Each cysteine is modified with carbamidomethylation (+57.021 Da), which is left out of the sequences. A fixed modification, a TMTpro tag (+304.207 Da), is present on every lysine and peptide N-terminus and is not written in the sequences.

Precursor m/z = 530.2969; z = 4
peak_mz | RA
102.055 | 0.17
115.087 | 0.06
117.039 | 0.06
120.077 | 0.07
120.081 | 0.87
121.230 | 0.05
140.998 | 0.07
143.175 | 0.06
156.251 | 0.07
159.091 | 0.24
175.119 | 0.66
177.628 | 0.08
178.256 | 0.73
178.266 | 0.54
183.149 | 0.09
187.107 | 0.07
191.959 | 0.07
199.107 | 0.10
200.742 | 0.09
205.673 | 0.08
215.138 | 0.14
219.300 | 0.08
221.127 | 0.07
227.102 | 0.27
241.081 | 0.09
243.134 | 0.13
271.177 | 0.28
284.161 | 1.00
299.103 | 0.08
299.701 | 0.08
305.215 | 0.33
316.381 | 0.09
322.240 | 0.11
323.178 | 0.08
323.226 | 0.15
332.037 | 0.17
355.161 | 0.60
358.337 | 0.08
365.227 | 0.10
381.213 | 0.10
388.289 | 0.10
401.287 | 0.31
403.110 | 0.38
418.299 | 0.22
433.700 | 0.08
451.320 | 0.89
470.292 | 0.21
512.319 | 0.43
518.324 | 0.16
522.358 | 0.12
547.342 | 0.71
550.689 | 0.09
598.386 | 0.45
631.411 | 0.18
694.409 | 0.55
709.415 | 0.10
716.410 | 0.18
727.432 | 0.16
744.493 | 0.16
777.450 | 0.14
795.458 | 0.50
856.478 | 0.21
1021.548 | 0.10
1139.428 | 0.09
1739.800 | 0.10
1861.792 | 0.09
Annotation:
y1	451.320
y2	598.386
y2++	299.701
y3	727.432
y4	856.478
b1	418.299
b2	547.342
b3	694.409
b4	795.458
b6	1021.548
y3-H2O	709.415
b4-H2O	777.450
int(PEQ)	355.161
E immonium	102.055
F immonium	120.081
whole tag	305.215
Top hit: IEFTPEQIEEFK
Probability correct: 0.99
Modified residues: only the fixed ones; Error: +2.0 ppm; Backbone bonds with an ion: 9 of 11; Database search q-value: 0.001; Stretches of unproven order: P5-E6, Q7-I8

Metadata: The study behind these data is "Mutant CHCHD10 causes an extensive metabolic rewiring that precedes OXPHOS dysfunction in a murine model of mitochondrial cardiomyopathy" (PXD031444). The material is from Mus musculus. Recorded for this sample: material: heart. The digesting enzyme was trypsin. The instrument was Orbitrap Fusion Lumos, and the fragmentation method was HCD.